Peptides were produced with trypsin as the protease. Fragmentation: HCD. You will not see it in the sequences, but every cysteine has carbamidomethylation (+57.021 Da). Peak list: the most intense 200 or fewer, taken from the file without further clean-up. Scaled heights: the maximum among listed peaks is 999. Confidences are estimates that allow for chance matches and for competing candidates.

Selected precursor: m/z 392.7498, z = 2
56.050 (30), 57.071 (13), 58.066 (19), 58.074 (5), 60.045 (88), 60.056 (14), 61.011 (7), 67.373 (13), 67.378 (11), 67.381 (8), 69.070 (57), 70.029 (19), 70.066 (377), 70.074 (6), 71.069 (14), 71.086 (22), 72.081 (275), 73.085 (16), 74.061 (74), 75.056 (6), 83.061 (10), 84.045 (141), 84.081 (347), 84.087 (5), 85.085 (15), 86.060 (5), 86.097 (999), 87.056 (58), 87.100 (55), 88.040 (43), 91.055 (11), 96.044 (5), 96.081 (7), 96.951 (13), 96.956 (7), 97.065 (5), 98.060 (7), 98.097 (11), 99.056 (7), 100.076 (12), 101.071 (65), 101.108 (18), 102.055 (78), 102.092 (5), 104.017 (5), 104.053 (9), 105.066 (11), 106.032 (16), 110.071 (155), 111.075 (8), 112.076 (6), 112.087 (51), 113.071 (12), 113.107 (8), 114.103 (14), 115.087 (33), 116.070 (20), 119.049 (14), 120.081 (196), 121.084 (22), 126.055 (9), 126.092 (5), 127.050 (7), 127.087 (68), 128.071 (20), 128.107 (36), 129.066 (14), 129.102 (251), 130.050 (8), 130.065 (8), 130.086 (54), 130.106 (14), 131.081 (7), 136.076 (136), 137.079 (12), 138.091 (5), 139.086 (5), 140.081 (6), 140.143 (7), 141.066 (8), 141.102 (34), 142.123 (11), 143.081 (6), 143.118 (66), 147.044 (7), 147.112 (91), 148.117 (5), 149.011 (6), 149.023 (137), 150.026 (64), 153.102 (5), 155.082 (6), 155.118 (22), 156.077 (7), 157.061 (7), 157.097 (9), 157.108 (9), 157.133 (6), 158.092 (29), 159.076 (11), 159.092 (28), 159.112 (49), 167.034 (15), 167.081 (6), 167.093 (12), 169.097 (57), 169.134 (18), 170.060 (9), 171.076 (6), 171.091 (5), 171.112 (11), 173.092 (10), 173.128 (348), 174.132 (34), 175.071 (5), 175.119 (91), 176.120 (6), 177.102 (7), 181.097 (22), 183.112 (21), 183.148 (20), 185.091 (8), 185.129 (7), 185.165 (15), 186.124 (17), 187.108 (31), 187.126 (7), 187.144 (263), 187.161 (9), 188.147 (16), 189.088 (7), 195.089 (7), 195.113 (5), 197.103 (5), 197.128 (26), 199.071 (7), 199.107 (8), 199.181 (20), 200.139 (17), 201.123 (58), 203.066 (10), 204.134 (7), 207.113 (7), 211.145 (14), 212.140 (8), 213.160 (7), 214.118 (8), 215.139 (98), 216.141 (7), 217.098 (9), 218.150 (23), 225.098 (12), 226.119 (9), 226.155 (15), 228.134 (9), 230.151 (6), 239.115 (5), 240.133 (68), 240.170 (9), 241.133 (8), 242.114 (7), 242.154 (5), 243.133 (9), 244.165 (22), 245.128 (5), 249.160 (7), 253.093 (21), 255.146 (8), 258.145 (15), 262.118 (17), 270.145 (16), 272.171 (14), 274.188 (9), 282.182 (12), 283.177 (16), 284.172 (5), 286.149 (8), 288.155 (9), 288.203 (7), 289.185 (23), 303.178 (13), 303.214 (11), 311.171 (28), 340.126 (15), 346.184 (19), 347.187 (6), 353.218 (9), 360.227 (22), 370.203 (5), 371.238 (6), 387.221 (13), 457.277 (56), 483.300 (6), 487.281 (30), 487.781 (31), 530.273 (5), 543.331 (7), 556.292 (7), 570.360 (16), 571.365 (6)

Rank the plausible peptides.
TLLPAAAK
Estimated confidence: 99%

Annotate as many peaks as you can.
- imm P, 70.066
- imm P iso1, 71.069
- a(1), 74.061
- imm K-NH3, 84.081
- imm K-NH3 iso1, 85.085
- imm L/I, 86.097
- imm L/I iso1, 87.100
- imm K, 101.108
- y(1)-H2O, 129.102
- y(1)-NH3, 130.086
- y(1), 147.112
- y(1) iso1, 148.117
- a(2), 187.144
- a(2) iso1, 188.147
- b(2)-H2O, 197.128
- y(2)-H2O, 200.139
- y(2)-NH3, 201.123
- internal-AAA, 214.118
- b(2), 215.139
- b(2) iso1, 216.141
- y(2), 218.150
- internal-PAA, 240.133
- internal-LPA, 282.182
- y(3), 289.185
- internal-PAAA, 311.171
- internal-LPAA, 353.218
- y(4), 360.227
- y(5), 457.277
- y(6), 570.360
- y(6) iso1, 571.365

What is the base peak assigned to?
You are looking at imm L/I at m/z 86.097, which corresponds to the immonium ion of leucine or isoleucine.